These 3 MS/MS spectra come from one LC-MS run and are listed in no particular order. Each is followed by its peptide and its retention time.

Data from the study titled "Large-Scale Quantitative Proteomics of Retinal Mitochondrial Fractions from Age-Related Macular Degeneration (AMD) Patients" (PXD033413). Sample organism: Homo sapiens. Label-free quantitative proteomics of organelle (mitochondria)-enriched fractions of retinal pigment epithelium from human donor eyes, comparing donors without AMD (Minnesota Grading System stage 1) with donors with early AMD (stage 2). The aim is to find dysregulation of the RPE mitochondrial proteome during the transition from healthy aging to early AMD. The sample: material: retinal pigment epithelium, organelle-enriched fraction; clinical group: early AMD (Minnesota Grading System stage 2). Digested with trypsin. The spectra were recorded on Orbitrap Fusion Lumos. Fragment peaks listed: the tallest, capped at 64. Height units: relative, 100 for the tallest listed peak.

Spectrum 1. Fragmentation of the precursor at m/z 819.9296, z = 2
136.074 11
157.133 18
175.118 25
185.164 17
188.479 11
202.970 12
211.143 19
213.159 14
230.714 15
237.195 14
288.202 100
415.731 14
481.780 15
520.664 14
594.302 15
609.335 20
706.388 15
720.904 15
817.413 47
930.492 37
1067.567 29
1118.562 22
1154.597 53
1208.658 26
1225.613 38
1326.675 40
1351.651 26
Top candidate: ALQTASHLSQQADLR
Probability correct: 0.99
Annotated peaks:
* 288.202 = y2+
* 1154.597 = y10+
* 817.413 = y7+
* 1326.675 = y12+
* 1225.613 = y11+
* 930.492 = y8+
* 1067.567 = y9+
* 1351.651 = b13+
* 175.118 = y1+
* 157.133 = a2+
Retention time: 116.4 min

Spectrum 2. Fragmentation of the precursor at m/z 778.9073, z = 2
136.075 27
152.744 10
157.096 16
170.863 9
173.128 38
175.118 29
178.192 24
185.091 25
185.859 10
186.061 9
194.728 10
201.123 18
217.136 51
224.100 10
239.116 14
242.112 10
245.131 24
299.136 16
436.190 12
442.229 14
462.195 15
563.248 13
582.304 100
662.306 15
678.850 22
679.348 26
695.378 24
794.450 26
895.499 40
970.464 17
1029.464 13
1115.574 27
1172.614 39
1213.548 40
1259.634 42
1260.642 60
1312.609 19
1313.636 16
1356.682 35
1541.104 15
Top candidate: SLPSGGYTVIPFYR
Probability correct: 0.99
Annotated peaks:
* 582.304 = y4+
* 1260.642 = y11+ iso1
* 1259.634 = y11+
* 895.499 = y7+
* 1172.614 = y10+
* 173.128 = a2+
* 1356.682 = y12+
* 175.118 = y1+
* 136.075 = immonium Y
* 1115.574 = y9+
* 794.450 = y6+
* 679.348 = y12++ iso1
* 185.091 = internal PS
* 695.378 = y5+
* 678.850 = y12++
* 201.123 = b2+
* 299.136 = internal PSGG
* 157.096 = internal PS-CO
* 662.306 = b7+
* 462.195 = internal PSGGY
* 442.229 = b5+
* 224.100 = internal PSG-H2O
* 242.112 = internal PSG
Retention time: 108.1 min

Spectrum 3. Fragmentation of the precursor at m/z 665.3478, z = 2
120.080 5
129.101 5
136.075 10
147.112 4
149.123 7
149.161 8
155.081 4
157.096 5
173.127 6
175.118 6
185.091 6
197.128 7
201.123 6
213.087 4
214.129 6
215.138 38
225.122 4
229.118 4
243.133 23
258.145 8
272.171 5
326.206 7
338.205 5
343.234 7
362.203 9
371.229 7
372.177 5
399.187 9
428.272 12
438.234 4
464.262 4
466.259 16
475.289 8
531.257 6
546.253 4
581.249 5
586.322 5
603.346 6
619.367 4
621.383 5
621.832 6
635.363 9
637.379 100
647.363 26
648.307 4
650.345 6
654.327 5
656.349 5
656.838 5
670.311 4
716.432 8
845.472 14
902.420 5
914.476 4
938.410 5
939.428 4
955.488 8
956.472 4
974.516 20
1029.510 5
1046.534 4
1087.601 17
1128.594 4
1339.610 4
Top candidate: SPVDFLAGDRPR
Probability correct: 0.99
Annotated peaks:
* 466.259 = y8++
* 428.272 = y3+
* 399.187 = b4+
* 175.118 = y1+
* 185.091 = b2+
* 621.832 = y11++
* 654.327 = y6-NH3+
* 120.080 = immonium F
* 1029.510 = y9-NH3+
* 157.096 = a2+
* 656.838 = prec-NH3++
* 902.420 = b9+
* 272.171 = y2+
* 546.253 = b5+
* 1046.534 = y9+
* 914.476 = y8-NH3+
Retention time: 83.1 min